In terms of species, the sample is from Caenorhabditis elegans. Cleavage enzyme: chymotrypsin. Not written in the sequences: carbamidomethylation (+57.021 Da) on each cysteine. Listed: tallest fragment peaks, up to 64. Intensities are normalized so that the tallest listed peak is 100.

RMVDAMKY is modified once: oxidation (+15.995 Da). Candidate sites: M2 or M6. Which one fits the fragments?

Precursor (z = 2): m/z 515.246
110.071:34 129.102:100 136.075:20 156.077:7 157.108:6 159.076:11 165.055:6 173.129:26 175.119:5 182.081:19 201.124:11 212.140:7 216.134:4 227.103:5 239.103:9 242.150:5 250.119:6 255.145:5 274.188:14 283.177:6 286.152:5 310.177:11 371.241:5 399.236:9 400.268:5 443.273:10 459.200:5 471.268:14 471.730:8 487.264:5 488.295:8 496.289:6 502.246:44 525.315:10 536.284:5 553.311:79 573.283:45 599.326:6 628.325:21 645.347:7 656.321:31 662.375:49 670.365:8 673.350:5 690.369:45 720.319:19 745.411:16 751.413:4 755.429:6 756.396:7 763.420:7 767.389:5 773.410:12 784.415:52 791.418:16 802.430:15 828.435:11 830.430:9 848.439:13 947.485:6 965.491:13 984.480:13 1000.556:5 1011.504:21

Fits M6, not M2: b_4 at 502.246 and b_5 at 573.283. The site is M6: RMVDAM(ox)KY.

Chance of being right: 99%
Identified fragments:
  182.081 y_1
  310.177 y_2
  502.246 b_4
  573.283 b_5
  720.319 b_6
  656.321 b_6-CH4SO
  784.415 b_7-CH4SO
  136.075 Imm-Y